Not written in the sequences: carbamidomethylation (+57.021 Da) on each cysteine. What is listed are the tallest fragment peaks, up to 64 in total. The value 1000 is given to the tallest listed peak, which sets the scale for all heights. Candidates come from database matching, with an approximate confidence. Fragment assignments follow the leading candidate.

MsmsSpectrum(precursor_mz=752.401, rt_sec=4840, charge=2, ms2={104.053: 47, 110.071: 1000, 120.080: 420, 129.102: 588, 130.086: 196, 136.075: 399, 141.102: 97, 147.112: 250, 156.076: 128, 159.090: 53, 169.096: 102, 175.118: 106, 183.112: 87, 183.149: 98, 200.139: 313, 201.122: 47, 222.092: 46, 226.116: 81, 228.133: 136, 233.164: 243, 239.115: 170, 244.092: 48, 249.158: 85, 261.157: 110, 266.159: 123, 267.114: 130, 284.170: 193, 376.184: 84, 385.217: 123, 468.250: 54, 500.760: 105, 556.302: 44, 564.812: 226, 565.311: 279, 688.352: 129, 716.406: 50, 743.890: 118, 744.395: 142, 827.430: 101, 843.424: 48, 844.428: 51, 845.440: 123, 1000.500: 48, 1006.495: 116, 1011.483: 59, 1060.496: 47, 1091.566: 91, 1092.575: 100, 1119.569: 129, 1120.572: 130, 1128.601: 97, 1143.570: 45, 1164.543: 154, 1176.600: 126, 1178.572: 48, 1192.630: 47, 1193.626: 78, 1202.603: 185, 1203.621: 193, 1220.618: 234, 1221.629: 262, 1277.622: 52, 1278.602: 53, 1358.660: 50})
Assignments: y(1) (147.112), y(2) (284.170), y(3) (385.217), y(9) (1128.601), y(9)^2 (564.812), b(2) (261.157), b(3) (376.184), b(7) (843.424), b(8) (1006.495), b(9) (1119.569), b(10) (1220.618), y(1)-H2O (129.102), y(1)-NH3 (130.086), y(2)-H2O (266.159), y(9)-NH3^2 (556.302), b(10)-H2O (1202.603), b(10)-NH3 (1203.621), a(2) (233.164), a(10) (1192.630), parent-NH3^2 (743.890), internal-TH (239.115), internal-DPVR (468.250), internal-PVRDYI (744.395), H immonium (110.071), F immonium (120.080), Y immonium (136.075), y(9)^2 isotope (565.311), b(7) isotope (844.428), b(9) isotope (1120.572), b(10) isotope (1221.629)
Call: FIDPVRDYITHK (99%)
Modified residues: none; Intensity explained: 67%; Bond coverage: 7 of 11; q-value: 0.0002; From protein: FERM domain-containing protein 5,FERM domain-containing protein 3 (MEDL_68845, A0A8S3VIJ2); Location: 900-911; Order not shown by the fragments: F1-I2, P4-D7

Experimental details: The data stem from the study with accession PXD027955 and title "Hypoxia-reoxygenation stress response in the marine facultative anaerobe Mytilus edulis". Sample: Mytilus edulis. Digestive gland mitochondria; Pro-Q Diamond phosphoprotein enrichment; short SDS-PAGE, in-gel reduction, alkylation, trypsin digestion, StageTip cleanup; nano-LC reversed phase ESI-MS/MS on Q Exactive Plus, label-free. Conditions of this sample: material: digestive gland mitochondria; extract: phosphoprotein enrichment; treatment: hypoxia-reoxygenation (10 min anoxia, 15 min reoxygenation). Proteolysis was carried out with trypsin.